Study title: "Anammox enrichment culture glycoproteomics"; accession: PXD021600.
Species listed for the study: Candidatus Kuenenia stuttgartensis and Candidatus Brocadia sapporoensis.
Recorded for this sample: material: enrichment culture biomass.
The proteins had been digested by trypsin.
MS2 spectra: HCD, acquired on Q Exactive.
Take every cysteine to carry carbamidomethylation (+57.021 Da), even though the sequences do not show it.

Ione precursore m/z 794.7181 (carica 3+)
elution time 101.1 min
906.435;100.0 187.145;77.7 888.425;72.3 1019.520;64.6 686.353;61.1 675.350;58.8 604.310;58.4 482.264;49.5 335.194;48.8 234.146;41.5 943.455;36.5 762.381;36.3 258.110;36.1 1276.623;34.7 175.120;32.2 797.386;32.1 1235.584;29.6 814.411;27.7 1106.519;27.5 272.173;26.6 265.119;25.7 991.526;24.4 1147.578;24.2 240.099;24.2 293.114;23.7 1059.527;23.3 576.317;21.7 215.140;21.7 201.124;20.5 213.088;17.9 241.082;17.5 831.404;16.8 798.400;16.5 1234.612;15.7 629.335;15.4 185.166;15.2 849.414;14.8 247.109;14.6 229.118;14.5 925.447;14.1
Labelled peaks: y2 at 234.146; y3 at 335.194; y4 at 482.264; y5 at 629.335; y6 at 686.353; y7 at 814.411; y8 at 943.455; y9 at 1106.519; b5 at 604.310; b6 at 675.350; b7 at 762.381; b8 at 849.414; b9 at 906.435; b10 at 1019.520; b11 at 1147.578; b12 at 1276.623; y7-17 at 797.386; y8-18 at 925.447; b8-18 at 831.404; b9-18 at 888.425; a5 at 576.317; a10 at 991.526; internal QE-18 at 240.099; internal QE at 258.110; internal EY-28 at 265.119; internal EY at 293.114
Candidate: [Gln->pyro-Glu]-QIIEHASSGIQEYEQGFFTSK
Chance of being right: 0.99
Mods: cyclisation to pyroglutamate on the N-terminus | Theoretical neutral mass: 2381.1176 Da | Error: +6.3 ppm | Neutral mass: 2381.132 Da | Order not shown by the fragments: Q1-H5, S20-K21